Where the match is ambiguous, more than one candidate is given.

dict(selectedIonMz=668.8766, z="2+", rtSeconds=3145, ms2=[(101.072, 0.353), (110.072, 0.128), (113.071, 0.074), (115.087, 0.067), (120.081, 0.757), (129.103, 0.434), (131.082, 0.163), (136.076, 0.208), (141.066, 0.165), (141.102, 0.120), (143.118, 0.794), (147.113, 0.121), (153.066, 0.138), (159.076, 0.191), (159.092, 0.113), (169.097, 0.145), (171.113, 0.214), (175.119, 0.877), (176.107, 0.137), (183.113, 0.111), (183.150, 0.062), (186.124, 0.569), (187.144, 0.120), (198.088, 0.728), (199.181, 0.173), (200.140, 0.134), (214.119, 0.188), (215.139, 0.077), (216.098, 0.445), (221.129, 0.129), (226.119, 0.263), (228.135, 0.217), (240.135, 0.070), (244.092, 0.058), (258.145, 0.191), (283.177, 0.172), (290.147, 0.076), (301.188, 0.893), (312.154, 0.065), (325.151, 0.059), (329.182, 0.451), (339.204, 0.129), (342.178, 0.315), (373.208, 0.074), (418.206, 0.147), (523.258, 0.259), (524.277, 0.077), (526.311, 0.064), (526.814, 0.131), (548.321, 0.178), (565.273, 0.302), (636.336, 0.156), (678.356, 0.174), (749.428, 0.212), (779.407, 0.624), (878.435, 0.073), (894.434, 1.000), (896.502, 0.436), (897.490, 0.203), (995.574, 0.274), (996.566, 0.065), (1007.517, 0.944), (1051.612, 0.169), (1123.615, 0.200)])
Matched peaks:
175.119  y1
120.081  immonium F
186.124  a2
896.502  y8
101.072  immonium Q
342.178  b3
995.574  y9
523.258  y5
749.428  y7
1123.615  y10
258.145  internal-ISG
214.119  b2
636.336  y6
240.135  internal-ISG-18
325.151  b3-17
Call: NVQVFLISGGFR (99%)
Mods: none | Calculated mass: 1335.7299 Da | Bond coverage: 7 of 11 | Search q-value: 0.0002 | Protein match: Phosphoserine phosphatase (Psph, Q99LS3) | Species: Mus musculus | Precursor neutral mass: 1335.739 Da | Order taken from the database: N1-V2, S8-F11
Another precursor seems to contribute: ASGIIDTLFQDR (2+), giving b2 159.076, b3 216.098, y2 290.147, b4 329.182, y3 418.206, y4 565.273, y5 678.356, y6 779.407, y7 894.434, y8 1007.517

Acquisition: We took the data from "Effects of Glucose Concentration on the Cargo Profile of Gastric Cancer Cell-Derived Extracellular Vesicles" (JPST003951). This one is from Mus musculus. Conditions of this sample: strain: GAN-KP gastric cancer cells; material: extracellular vesicles from conditioned medium. Digestion protease: trypsin. What were the spectra measured on? Q Exactive.